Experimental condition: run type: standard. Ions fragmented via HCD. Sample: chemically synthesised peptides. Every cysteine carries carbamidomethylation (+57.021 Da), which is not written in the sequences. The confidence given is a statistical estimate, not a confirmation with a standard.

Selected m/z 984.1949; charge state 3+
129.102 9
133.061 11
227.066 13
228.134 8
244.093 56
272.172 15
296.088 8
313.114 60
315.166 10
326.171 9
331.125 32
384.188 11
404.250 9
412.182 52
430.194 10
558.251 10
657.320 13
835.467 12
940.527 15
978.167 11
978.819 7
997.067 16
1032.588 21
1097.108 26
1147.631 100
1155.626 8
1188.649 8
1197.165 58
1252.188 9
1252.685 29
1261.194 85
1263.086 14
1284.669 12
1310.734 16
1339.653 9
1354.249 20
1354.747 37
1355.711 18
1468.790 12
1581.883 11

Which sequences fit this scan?
DQSVQVTEAIQAVLLAEVQQHMKSLGK (prob. 99%)

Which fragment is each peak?
m/z 404.250: y4
m/z 1155.626: y10
m/z 1284.669: y11
m/z 1355.711: y12
m/z 1468.790: y13
m/z 1581.883: y14
m/z 940.527: y17++
m/z 997.067: y18++
m/z 1032.588: y19++
m/z 1097.108: y20++
m/z 1147.631: y21++
m/z 1197.165: y22++
m/z 1261.194: y23++
m/z 1310.734: y24++
m/z 1354.249: y25++
m/z 244.093: b2
m/z 331.125: b3
m/z 430.194: b4
m/z 558.251: b5
m/z 657.320: b6
m/z 129.102: y1-H2O
m/z 1188.649: y22-NH3++
m/z 1252.188: y23-H2O++
m/z 1252.685: y23-NH3++
m/z 227.066: b2-NH3
m/z 313.114: b3-H2O
m/z 412.182: b4-H2O
m/z 228.134: internal-VQ
m/z 315.166: internal-QSV
m/z 1354.747: y25++ isotope

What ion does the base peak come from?
At m/z 1147.631: y21++, corresponding to the last 21 residues (TEAIQAVLLAEVQQHMKSLGK), charge 2+.

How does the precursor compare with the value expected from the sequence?
The mass error is +1.2 ppm, as the calculated m/z is 984.1937.

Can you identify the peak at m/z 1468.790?
That's y13 at m/z 1468.790, in other words the last 13 residues (LAEVQQHMKSLGK), charge 1+.